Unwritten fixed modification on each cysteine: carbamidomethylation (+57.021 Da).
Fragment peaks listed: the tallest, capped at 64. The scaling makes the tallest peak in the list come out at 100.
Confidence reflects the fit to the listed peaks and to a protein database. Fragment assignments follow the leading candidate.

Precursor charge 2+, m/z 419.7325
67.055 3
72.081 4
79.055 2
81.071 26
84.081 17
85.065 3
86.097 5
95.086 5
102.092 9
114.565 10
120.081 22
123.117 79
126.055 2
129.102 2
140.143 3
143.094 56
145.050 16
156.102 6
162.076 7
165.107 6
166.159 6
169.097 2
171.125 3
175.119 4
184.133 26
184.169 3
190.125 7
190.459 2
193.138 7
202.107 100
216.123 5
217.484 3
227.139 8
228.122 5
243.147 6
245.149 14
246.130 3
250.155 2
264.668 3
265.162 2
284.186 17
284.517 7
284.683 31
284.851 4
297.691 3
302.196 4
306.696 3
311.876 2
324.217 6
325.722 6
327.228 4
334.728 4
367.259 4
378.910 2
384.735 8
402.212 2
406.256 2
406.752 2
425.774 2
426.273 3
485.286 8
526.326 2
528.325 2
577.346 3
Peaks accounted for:
y1 175.119
y5 577.346
imm(V) 72.081
imm(F) 120.081
Call: GGFGVVFR - 0.90
PTMs: none
Elemental formula: C40H59N11O9
Error: +0.9 ppm
Explained intensity: 5%
Source protein: Receptor-interacting serine/threonine-protein kinase 3 (Ripk3, Q9QZL0)
Taxon: Mus musculus
Measured neutral mass: 837.450 Da
Order not fixed by the main ion series: G1-F3, G4-F7

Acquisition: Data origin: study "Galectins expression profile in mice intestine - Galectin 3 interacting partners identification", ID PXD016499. Organism of origin: Mus musculus. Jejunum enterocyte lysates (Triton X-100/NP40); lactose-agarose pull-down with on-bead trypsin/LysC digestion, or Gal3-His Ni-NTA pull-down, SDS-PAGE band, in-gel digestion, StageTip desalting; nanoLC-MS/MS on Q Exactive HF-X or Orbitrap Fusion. The sample: strain: C57BL/6; material: jejunum enterocytes. The digesting enzyme was trypsin. The data were collected using HCD fragmentation.